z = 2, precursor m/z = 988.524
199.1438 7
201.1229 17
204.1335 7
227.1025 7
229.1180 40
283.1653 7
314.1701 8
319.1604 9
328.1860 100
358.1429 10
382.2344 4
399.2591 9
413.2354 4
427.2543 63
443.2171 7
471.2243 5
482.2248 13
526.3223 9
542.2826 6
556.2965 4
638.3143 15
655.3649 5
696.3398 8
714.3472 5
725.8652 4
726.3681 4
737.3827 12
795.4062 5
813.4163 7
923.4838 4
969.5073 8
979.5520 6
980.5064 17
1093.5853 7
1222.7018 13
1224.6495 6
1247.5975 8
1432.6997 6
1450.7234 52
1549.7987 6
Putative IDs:
- DLVVVPEMIGSVVGVYN[+0.9840]GK	99%
Monoisotopic mass: 1975.0336 Da
Intensity explained: 79%
Bonds covered: 12 of 18
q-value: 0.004
Protein: Ribosomal protein RPS15 (TGGT1_213350, A0A125YHZ1)
Protein's organism: Toxoplasma gondii
Measured neutral mass: 1975.033 Da
Stretches of unproven order: D1-L2, P6-M8, S11-V12, G14-V15, G18-K19
Annotated peaks:
- 199.14: internal-VV
- 201.12: a2
- 204.13: y2
- 227.10: internal-PE
- 229.12: b2
- 319.16: y3
- 328.19: b3
- 358.14: internal-PEM
- 399.26: a4
- 427.25: b4
- 471.22: internal-PEMI
- 482.22: y4
- 526.32: b5
- 638.31: y6
- 725.87: y14++
- 726.37: y14++ iso1
- 737.38: y7
- 923.48: y9
- 980.51: y10
- 1093.59: y11
- 1432.70: y14-H2O
- 1450.72: y14
- 1549.80: y15

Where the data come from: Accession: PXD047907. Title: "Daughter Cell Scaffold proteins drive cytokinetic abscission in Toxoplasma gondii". Sample: Toxoplasma gondii GT1. Sample details: material: tachyzoites. The protease here was trypsin. Measurements were performed with Q Exactive as the instrument.